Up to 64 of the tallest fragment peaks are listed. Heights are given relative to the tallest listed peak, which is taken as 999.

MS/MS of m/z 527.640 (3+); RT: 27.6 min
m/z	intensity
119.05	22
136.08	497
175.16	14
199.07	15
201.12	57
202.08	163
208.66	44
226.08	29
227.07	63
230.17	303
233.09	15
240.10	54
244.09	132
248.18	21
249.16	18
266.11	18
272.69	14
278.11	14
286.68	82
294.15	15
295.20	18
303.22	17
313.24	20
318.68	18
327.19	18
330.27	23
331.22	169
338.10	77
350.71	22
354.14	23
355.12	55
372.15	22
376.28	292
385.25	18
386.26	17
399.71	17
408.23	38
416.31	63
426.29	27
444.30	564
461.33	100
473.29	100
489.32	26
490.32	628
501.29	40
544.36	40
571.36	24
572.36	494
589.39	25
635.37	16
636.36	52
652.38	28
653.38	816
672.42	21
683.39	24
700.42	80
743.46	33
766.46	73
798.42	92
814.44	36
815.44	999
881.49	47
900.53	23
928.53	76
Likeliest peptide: (+229.16)-TIQQDIYNK(+229.16), 99%
Molecular formula: C65[13C]8H119N15[15N]2O21 | Monoisotopic mass: 1579.8976 Da | Share of listed intensity explained: 82% | Measured neutral mass: 1579.898 Da | Order not fixed by the main ion series: none
Annotated peaks:
- 376.28: y1
- 490.32: y2
- 653.38: y3
- 327.19: y3^2
- 766.46: y4
- 881.49: y5
- 331.22: b1
- 444.30: b2
- 572.36: b3
- 700.42: b4
- 815.44: b5
- 928.53: b6
- 473.29: y2-NH3
- 635.37: y3-H2O
- 636.36: y3-NH3
- 318.68: y3-NH3^2
- 426.29: b2-H2O
- 683.39: b4-NH3
- 798.42: b5-NH3
- 303.22: a1
- 416.31: a2
- 544.36: a3
- 672.42: a4
- 900.53: a6
- 244.09: QD internal
- 278.11: YN internal
- 372.15: QQD internal
- 136.08: imm. Y
- 230.17: whole tag

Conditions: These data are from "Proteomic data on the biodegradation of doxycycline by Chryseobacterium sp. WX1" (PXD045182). The sample was obtained from Chryseobacterium sp. P567. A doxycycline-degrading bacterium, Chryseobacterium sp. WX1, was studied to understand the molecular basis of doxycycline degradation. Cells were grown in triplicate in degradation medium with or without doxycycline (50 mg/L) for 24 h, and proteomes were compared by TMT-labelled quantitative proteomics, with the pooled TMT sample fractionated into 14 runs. Recorded for this sample: strain: WX1; material: cells; time: 24 h; medium: doxycycline degradation medium. The peptides come from proteins digested with trypsin. Mass spectrometer Orbitrap Exploris 480, fragmentation HCD.